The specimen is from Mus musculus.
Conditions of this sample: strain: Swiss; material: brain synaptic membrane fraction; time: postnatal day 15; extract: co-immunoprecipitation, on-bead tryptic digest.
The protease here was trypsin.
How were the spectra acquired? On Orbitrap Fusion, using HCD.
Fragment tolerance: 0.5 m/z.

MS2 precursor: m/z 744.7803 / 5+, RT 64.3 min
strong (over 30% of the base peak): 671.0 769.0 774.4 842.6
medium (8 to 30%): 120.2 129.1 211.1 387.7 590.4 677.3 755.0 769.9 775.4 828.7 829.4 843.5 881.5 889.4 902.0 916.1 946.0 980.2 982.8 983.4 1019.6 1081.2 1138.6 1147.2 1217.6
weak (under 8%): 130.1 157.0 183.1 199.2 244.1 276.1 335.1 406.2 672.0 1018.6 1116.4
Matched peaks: 120.2 immonium F, 129.1 y1-H2O, 244.1 b2, 335.1 y3, 387.7 y8^2, 406.2 y4, 590.4 y6, 671.0 b12^2, 677.3 y7, 769.0 b14^2, 774.4 y8, 775.4 y8+i, 842.6 b15^2, 881.5 y17^2, 889.4 y9, 902.0 b24^3, 916.1 b16^2, 946.0 y18^2, 980.2 b17^2, 982.8 b26^3, 1081.2 b19^2, 1138.6 b20^2, 1217.6 y12
Sequence: NERVSEGPRPFAPVFFQSDDKVSLQDPSALATSK - firm
Elemental formula: C164H255N45O54; Explained intensity: 72%; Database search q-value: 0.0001; Organism: Mus musculus; Order taken from the database: N1-E2, R3-A12, P13-V14, S18-D19, K21-V22, S23-L24, A29-L30, T32-K34